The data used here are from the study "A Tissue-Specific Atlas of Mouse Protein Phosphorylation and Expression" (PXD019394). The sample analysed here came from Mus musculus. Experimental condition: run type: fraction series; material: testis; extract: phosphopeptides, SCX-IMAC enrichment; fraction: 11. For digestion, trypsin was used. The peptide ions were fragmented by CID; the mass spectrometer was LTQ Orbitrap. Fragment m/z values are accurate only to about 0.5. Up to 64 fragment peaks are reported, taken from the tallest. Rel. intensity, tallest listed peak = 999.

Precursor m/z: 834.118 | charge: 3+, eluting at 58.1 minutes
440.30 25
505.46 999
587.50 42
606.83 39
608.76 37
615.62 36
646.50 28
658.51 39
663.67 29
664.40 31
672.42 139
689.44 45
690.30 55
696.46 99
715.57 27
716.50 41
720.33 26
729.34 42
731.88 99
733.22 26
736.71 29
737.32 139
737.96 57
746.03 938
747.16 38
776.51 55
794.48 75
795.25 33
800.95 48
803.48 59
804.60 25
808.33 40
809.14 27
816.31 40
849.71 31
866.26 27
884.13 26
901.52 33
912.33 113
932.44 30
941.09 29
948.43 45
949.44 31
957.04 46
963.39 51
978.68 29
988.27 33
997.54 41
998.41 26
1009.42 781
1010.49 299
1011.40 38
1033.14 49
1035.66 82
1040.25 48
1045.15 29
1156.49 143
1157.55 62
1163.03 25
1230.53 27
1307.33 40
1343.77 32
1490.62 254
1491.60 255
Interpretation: VHLTGINVNPNALFPPVEFPAPR picked at isotope +1 (0.90)
PTMs: none; Chemical formula: C117H179N31O30; Theoretical neutral mass: 2498.3434 Da; Share of listed intensity explained: 72%; Bond coverage: 8 of 22; From protein: Fatty acid synthase (Fasn, P19096); Observed mass: 2499.332 Da (M+1 peak); Order not shown by the fragments: V1-N9, P10-A12, P16-E18, P20-P22
Marked peaks: 440.30 = y_4 | 912.33 = y_8 | 1009.42 = y_9 | 505.46 = y_9++ | 1156.49 = y_10 | 776.51 = y_14++ | 948.43 = b_9 | 1230.53 = b_12 | 1343.77 = b_13 | 672.42 = b_13++ | 1490.62 = b_14 | 746.03 = b_14++ | 794.48 = b_15++ | 957.04 = b_18++ | 1163.03 = b_22++ | 816.31 = b_8-H2O | 737.32 = b_14-NH3++ or b_14-H2O++ | 949.44 = b_9 iso1 | 1010.49 = y_9 iso1 | 1157.55 = y_10 iso1 | 1491.60 = b_14 iso1